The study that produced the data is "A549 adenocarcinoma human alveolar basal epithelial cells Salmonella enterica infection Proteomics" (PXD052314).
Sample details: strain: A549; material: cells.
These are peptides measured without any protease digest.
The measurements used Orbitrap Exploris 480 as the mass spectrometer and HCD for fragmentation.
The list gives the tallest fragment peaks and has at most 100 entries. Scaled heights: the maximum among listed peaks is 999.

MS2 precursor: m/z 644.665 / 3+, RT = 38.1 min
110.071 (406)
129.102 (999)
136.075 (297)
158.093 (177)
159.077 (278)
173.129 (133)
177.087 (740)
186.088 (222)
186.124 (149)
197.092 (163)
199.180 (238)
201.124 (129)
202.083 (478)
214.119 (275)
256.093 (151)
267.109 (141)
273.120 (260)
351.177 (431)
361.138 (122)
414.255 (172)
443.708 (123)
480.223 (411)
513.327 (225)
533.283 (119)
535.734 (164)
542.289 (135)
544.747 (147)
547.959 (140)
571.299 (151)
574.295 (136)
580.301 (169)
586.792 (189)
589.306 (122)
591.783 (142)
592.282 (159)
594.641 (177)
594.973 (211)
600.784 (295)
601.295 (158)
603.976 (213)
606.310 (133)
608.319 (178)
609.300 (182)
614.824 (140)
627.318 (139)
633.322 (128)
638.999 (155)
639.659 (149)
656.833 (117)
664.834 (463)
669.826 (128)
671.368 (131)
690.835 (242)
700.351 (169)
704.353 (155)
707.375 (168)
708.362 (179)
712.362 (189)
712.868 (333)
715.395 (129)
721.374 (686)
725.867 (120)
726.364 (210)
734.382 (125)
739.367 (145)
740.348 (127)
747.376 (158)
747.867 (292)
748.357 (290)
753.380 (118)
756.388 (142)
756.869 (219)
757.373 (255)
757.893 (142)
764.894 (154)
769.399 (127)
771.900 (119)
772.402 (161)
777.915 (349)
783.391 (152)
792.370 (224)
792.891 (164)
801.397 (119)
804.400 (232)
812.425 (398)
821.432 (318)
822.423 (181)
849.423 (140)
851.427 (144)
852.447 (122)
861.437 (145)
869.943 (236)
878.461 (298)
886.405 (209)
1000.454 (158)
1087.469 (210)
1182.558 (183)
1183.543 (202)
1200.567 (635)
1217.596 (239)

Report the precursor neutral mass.
Using (m/z − 1.00728) × 3, the mass is 1930.973 Da.

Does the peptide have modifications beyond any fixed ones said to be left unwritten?
Modifications to report: none.

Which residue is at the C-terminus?
It is serine (S).

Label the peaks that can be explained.
m/z 177.087: y2
m/z 214.119: b2
m/z 351.177: b3
m/z 480.223: b4
m/z 608.319: b5
m/z 886.405: b7
m/z 443.708: b7++
m/z 1000.454: b8
m/z 1087.469: b9
m/z 1200.567: b10
m/z 600.784: b10++
m/z 664.834: b11++
m/z 721.374: b12++
m/z 777.915: b13++
m/z 821.432: b14++
m/z 878.461: b15++
m/z 159.077: y2-H2O
m/z 273.120: y3-H2O
m/z 361.138: y4-NH3
m/z 715.395: y7-NH3
m/z 414.255: y8-H2O++
m/z 851.427: y15-NH3++
m/z 197.092: b2-NH3
m/z 753.380: b6-H2O
m/z 535.734: b9-NH3++
m/z 1182.558: b10-H2O
m/z 1183.543: b10-NH3
m/z 591.783: b10-H2O++
m/z 592.282: b10-NH3++
m/z 712.362: b12-H2O++
m/z 712.868: b12-NH3++
m/z 769.399: b13-NH3++
m/z 812.425: b14-H2O++
m/z 869.943: b15-NH3++
m/z 186.124: a2
m/z 638.999: prec-NH3+++
m/z 158.093: int(NA-CO)
m/z 173.129: int(SL-CO)
m/z 186.088: int(NA)
m/z 201.124: int(SL)
m/z 202.083: int(NS)
m/z 267.109: int(HE)
m/z 110.071: Imm-H
m/z 136.075: Imm-Y

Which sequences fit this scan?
{"VNHEKYDNSLKIISNAS": 0.99}

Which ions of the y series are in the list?
y2.

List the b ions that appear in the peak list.
b2, b3, b4, b5, b7, b8, b9, b10, b11, b12, b13, b14 and b15.

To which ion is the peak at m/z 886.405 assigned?
Ion b7 is the peak at m/z 886.405: the first 7 residues (VNHEKYD), charge 1+.

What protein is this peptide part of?
Glyceraldehyde-3-phosphate dehydrogenase (GAPDH, P04406, Homo sapiens), residues 135 to 151.